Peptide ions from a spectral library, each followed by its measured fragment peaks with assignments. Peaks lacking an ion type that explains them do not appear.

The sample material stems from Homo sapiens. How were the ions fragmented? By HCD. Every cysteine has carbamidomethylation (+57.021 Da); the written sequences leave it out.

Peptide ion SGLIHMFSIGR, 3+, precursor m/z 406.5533
(110.072) 48.05 = imm H
(117.066) 14.03 = a2
(120.081) 10.72 = imm F
(143.118) 8.88 = internal-GL-CO
(145.061) 12.40 = b2
(158.093) 5.20 = y1-NH3
(171.114) 4.22 = internal-GL
(175.119) 11.22 = y1
(215.114) 9.71 = y2-NH3
(223.155) 6.96 = internal-IH-CO
(232.141) 14.15 = y2
(235.106) 1.79 = internal-FS
(241.112) 4.32 = internal-HM-CO
(251.121) 3.45 = internal-MF-CO
(251.150) 19.01 = internal-IH
(258.145) 5.63 = b3
(269.107) 19.75 = internal-HM
(279.116) 2.37 = internal-MF
(328.198) 2.74 = y3-NH3
(345.225) 13.18 = y3
(348.139) 2.63 = internal-MFS-H2O
(364.234) 9.83 = internal-LIH
(366.150) 2.74 = internal-MFS
(382.191) 6.31 = internal-IHM
(415.215) 3.83 = y7-H2O²⁺
(416.175) 2.15 = internal-HMF
(421.255) 7.27 = internal-GLIH
(424.216) 64.84 = y7²⁺
(432.257) 37.01 = y4
(480.293) 3.17 = a5
(480.758) 10.50 = y8²⁺
(490.276) 2.21 = b5-H2O
(508.290) 4.75 = b5
(537.299) 3.42 = y9²⁺
(561.317) 1.99 = y5-H2O
(562.302) 2.97 = y5-NH3
(565.813) 13.79 = y10²⁺
(579.326) 71.68 = y5
(639.328) 3.63 = b6
(692.350) 2.12 = y6-H2O
(693.345) 2.50 = y6-NH3
(710.366) 100.00 = y6
(847.425) 40.55 = y7
(960.513) 4.44 = y8
Confidence: 99%

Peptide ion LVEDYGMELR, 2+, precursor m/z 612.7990
(86.097) 92.68 = imm L/I
(102.055) 9.10 = imm E
(136.076) 13.02 = imm Y
(175.119) 16.72 = y1
(185.165) 100.00 = a2
(201.123) 9.98 = internal-VE-CO
(213.160) 34.01 = b2
(229.118) 8.22 = internal-VE
(245.077) 5.70 = internal-ED
(288.203) 15.67 = y2
(417.246) 6.94 = y3
(548.285) 4.16 = y4
(605.308) 24.18 = y5
(768.369) 37.04 = y6
(883.397) 24.12 = y7
(994.430) 5.56 = y8-H2O
(1012.440) 76.42 = y8
(1111.501) 9.20 = y9
Confidence: 99%

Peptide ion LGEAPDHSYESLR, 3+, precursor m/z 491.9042
(102.055) 12.47 = imm E
(110.072) 100.00 = imm H
(136.076) 3.97 = imm Y
(143.118) 11.58 = a2
(159.077) 3.48 = internal-GE-CO
(169.098) 3.28 = internal-AP
(171.113) 36.69 = b2
(175.119) 19.03 = y1
(187.072) 19.06 = internal-GE
(213.087) 5.52 = internal-PD
(258.107) 5.95 = internal-GEA
(300.158) 3.76 = b3
(375.234) 9.42 = y3
(437.213) 5.25 = y7-H2O²⁺
(446.219) 22.44 = y7²⁺
(503.731) 3.58 = y8²⁺
(504.280) 4.33 = y4
(543.254) 22.19 = y9-H2O²⁺
(552.259) 73.24 = y9²⁺
(578.770) 9.00 = y10-H2O²⁺
(587.777) 38.16 = y10²⁺
(643.291) 16.27 = y11-H2O²⁺
(652.300) 5.25 = y11²⁺
(667.343) 9.77 = y5
(671.802) 10.44 = y12-H2O²⁺
(680.809) 62.60 = y12²⁺
(754.375) 29.05 = y6
(891.423) 10.24 = y7
(1103.506) 9.27 = y9
Confidence: 99%

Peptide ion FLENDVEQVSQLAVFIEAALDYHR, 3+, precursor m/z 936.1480
(120.082) 44.24 = imm F
(175.121) 8.56 = y1
(216.099) 11.63 = internal-SQ
(233.166) 73.78 = a2
(243.136) 6.88 = internal-LE
(258.110) 10.64 = internal-EQ
(261.161) 35.08 = b2
(329.183) 8.78 = internal-SQL
(359.122) 11.39 = internal-END
(390.203) 9.64 = b3
(475.241) 32.42 = y3
(572.269) 8.22 = y4-H2O
(590.272) 35.64 = y4
(602.250) 9.40 = b5-NH3
(619.264) 7.76 = b5
(703.360) 30.59 = y5
(774.395) 36.13 = y6
(845.438) 40.16 = y7
(866.952) 9.29 = y15²⁺
(974.483) 69.43 = y8
(980.511) 11.18 = y17²⁺
(1045.049) 10.71 = y18²⁺
(1074.510) 9.42 = b9
(1087.555) 57.18 = y9
(1234.625) 100.00 = y10
(1333.694) 63.67 = y11
(1404.736) 38.33 = y12
Confidence: 99%